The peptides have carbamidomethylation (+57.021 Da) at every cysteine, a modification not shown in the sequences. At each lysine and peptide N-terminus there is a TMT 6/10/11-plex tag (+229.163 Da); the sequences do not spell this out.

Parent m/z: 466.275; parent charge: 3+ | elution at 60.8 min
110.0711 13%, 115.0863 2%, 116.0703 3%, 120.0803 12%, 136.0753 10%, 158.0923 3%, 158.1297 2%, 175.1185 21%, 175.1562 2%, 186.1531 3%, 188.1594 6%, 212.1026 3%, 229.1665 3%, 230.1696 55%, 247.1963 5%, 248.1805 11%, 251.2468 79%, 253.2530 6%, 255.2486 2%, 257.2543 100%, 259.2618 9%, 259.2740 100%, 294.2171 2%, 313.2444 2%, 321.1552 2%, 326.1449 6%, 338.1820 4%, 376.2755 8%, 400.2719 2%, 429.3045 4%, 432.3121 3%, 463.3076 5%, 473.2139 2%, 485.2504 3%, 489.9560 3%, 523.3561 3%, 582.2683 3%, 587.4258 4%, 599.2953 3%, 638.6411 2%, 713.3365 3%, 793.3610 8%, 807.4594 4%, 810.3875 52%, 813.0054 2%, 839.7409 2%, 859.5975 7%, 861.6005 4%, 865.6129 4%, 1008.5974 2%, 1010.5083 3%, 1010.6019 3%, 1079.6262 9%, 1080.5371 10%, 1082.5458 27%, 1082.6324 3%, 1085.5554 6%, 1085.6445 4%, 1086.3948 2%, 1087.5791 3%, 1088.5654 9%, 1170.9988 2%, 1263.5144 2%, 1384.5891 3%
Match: KPNNFYR
Confidence: near certain, 99%
Other possibilities: n/a
Elemental formula: C59[13C]8H103N15[15N]2O15
Matched intensity: 27%
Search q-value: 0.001
Protein match: Contactin 1 (MGAL_10B010122, A0A8B6E9I2)
Location: 711-717
Order not shown by the fragments: none
Marked peaks: tag ion = 230.1696 | y(6)+ = 810.3875 | y(1)+ = 175.1185 | Imm-F = 120.0803 | Imm-Y = 136.0753 | y(6)-NH3+ = 793.3610 | y(2)+ = 338.1820 | b(1)+ = 587.4258 | y(4)+ = 599.2953 | y(3)+ = 485.2504 | y(1)-NH3+ = 158.0923 | y(5)+ = 713.3365 | y(4)-NH3+ = 582.2683 | y(2)-NH3+ = 321.1552 | b(1)++ = 294.2171

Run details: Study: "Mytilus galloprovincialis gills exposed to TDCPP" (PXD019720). The biological source of the sample is Mytilus galloprovincialis. Conditions of this sample: run type: fraction series; material: gills; mixed conditions: control, solvent control (acetone) and TDCPP 10 µg/L at 7 and 28 days; extract: high pH reversed-phase peptide fraction; fraction: fraction 8. Peptides were generated by digestion with trypsin. What were the spectra measured on? LTQ Orbitrap Elite.